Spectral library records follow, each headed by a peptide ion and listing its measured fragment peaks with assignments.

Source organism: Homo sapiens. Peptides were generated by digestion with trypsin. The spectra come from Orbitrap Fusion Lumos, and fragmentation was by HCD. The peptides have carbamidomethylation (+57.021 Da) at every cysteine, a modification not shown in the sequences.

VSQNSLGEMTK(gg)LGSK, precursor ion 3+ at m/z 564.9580
147.112	15	y1
156.524	6	?
159.076	6	int(GE-CO)
159.112	29	a2
178.216	78	?
181.059	8	?
187.072	14	int(GE)
187.107	20	b2
216.098	26	int(SQ)
234.145	11	y2
235.618	7	?
291.167	40	y3
313.113	8	?
330.143	13	int(SQN)
404.251	44	y4
409.591	7	?
413.696	10	?
439.745	10	y7^2+
458.299	8	?
516.233	7	?
532.780	8	y9^2+
558.956	10	precursor-H2O^3+
588.324	9	?
646.391	31	y5
689.855	15	y12^2+
717.367	8	?
744.877	23	y13-H2O^2+
745.380	27	y13-NH3^2+
747.437	69	y6
761.141	9	?
788.883	11	y14-NH3^2+
797.393	16	y14^2+
797.913	12	?
798.380	11	?
815.537	16	?
826.398	10	?
878.475	44	y7
944.585	10	?
1007.519	24	y8
1008.543	9	?
1046.515	11	?
1064.543	100	y9
1177.620	15	y10
1264.656	19	y11
1378.701	17	y12
Certainty: 99%

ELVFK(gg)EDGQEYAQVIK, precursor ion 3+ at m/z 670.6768
156.070	8	?
175.118	16	?
178.213	100	?
184.278	9	?
197.128	13	?
199.179	10	?
206.063	11	?
215.139	43	a2
243.134	22	b2
252.112	14	?
260.197	21	y2
261.157	11	?
324.195	25	b3-H2O
363.161	15	?
377.156	17	?
409.232	32	?
425.173	13	?
434.179	94	?
434.233	12	?
450.725	15	?
468.212	17	?
476.725	16	?
490.721	69	?
510.276	23	?
519.255	15	int(FK(gg)E)
547.261	20	?
558.370	21	y5
616.248	16	?
620.797	31	?
623.360	22	?
633.356	15	?
652.039	16	?
720.851	15	?
721.425	30	y6
761.391	19	y12^2+
770.424	44	?
834.921	29	y13^2+
850.465	24	y7
884.444	26	y14^2+
917.497	77	?
1030.584	50	?
1035.540	19	y9
1150.564	24	y10
1279.620	33	y11
1510.675	15	?
1802.367	16	?
Certainty: 99%

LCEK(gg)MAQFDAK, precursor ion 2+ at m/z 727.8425
129.102	10	y1-H2O
129.770	8	?
131.117	27	?
147.112	19	y1
162.139	11	?
164.770	10	?
178.206	41	?
178.225	73	?
218.150	56	y2
246.126	20	a2
257.094	21	?
274.122	45	b2
290.081	13	int(CE)
299.423	12	?
333.176	31	y3
403.164	23	b3
480.244	35	y4
591.280	16	y9^2+
608.297	29	y5
614.279	24	?
662.786	25	y10-NH3^2+
670.823	38	?
671.311	57	?
671.804	16	?
679.341	59	y6
699.332	34	?
719.352	14	?
776.335	19	b5
810.381	100	y7
847.386	12	b6
1052.516	61	y8
1163.536	16	y9-H2O
1181.562	71	y9
Certainty: 99%